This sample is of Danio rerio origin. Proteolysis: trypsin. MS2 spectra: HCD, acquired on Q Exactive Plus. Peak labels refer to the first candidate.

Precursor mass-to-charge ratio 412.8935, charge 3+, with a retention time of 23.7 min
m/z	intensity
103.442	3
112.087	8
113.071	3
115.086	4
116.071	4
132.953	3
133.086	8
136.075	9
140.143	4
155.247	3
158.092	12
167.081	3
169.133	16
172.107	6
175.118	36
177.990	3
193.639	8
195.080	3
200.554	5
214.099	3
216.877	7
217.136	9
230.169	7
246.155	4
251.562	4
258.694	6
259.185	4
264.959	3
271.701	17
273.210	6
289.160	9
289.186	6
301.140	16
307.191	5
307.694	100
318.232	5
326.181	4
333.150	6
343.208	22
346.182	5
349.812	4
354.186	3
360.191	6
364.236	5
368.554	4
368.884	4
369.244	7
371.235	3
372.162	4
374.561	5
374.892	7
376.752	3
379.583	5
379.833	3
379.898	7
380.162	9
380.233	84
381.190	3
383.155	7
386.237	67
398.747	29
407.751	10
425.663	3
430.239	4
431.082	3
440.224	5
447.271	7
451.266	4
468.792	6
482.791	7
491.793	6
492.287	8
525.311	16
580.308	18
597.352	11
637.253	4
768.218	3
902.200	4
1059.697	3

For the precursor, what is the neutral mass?
1235.659 Da = 3 × (m/z − 1.00728).

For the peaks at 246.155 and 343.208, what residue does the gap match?
They sit 97.053 apart, and that matches proline (P) (residue mass 97.053).

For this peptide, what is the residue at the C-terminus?
Arginine, R.

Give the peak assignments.
175.118: y1, 246.155: y2, 343.208: y3, 172.107: y3++, 193.639: b1++, 307.694: b3++, 364.236: b4++, 158.092: y1-NH3, 326.181: y3-NH3, 525.311: y5-H3PO4, 597.352: b3-NH3, 398.747: b5-H3PO4++, 447.271: b6-H3PO4++, 482.791: b7-H3PO4++, 380.233: precursor-H3PO4+++, 112.087: imm(R-NH3), 230.169: whole tag

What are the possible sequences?
- [TMT6plex]-RLDIS[Phospho]PAR, 99%